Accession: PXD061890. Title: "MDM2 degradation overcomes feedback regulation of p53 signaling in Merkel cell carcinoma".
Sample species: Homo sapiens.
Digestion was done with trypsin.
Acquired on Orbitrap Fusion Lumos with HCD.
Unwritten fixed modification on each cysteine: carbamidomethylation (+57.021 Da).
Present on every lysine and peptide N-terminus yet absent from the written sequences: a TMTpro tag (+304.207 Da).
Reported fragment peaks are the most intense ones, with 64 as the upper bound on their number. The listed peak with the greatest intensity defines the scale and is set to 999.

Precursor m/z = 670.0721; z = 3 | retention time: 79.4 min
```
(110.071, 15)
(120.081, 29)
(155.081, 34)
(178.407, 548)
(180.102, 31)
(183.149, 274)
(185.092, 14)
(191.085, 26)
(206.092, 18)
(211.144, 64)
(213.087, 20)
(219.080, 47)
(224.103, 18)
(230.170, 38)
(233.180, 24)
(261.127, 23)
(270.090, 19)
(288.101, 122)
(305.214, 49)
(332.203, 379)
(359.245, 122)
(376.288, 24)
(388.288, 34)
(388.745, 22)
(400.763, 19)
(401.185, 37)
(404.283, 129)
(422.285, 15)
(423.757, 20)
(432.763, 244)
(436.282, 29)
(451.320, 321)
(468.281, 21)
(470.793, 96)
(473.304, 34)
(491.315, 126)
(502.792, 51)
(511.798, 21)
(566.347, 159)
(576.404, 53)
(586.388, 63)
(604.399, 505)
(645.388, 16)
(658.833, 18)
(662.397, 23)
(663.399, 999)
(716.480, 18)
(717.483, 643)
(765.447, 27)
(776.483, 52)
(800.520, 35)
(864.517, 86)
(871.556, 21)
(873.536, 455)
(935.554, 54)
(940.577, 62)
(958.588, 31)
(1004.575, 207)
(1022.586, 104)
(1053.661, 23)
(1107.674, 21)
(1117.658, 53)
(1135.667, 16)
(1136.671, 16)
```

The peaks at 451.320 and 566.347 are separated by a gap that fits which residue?
The gap amounts to 115.027; the matching residue is aspartate (D) at residue mass 115.027.

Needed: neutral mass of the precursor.
2007.194 Da, calculated as (m/z − 1.00728) × 3.

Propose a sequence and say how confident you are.
* VSILM[Oxidation]ASIPLPDK: 0.99

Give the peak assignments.
y1 451.320 | y2 566.347 | y3 663.399 | y3++ 332.203 | y4 776.483 | y4++ 388.745 | y5 873.536 | b1 404.283 | b2 491.315 | b3 604.399 | b4 717.483 | b5 864.517 | b6 935.554 | b7 1022.586 | b8 1135.667 | y3-H2O 645.388 | b2-H2O 473.304 | b3-H2O 586.388 | b5-CH4SO 800.520 | b6-CH4SO 871.556 | b7-CH4SO 958.588 | b7-H2O 1004.575 | b8-H2O 1117.658 | a1 376.288 | a3 576.404 | a8 1107.674 | internal IP-CO 183.149 | internal PD-CO 185.092 | internal M[Oxidation]A-CO 191.085 | internal IP 211.144 | internal PD 213.087 | internal M[Oxidation]A 219.080 | internal LM[Oxidation] 261.127 | cleaved tag 305.214 | b8 isotope 1136.671

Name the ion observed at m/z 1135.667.
For m/z 1135.667, the assignment is b8: the first 8 residues (VSILMASI), charge 1+.